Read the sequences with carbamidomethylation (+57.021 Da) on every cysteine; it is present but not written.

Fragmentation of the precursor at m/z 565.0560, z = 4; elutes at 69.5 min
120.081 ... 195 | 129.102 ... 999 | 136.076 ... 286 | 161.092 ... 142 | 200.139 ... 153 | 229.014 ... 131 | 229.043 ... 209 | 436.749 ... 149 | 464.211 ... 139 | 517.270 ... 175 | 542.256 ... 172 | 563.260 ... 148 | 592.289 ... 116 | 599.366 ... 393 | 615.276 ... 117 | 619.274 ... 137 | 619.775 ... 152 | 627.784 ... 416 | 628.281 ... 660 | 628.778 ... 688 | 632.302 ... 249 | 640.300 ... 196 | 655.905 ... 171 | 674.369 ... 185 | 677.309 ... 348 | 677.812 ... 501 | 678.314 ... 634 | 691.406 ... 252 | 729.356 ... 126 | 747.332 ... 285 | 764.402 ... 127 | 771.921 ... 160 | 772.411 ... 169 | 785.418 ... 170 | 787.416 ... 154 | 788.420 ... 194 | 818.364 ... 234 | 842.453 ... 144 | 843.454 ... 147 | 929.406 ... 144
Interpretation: KDIKKILDSVGIEADDDRLN, very likely, 90%
Molecular formula: C96H165N27O35 | Calculated monoisotopic mass: 2256.1961 Da | Intensity explained: 17% | Backbone bonds with an ion: 6 of 19 | Protein match: Large ribosomal subunit protein P2 (RPLP2, P05387) | Position in protein: 21-40 | Organism: Homo sapiens | Measured neutral mass: 2256.195 Da | Stretches of unproven order: K1-G11, D17-N20
Interpreted peaks: 517.270 -> y4, 599.366 -> b11++, 615.276 -> y5-NH3, 632.302 -> y5, 655.905 -> b12++, 747.332 -> y6, 818.364 -> y7, 929.406 -> y8-H2O

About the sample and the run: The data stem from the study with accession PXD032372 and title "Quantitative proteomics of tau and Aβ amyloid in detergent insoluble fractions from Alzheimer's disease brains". Origin (species): Homo sapiens. Proteolytic enzyme: Lys-N. The peptide ions were fragmented by HCD; the mass spectrometer was Orbitrap Eclipse.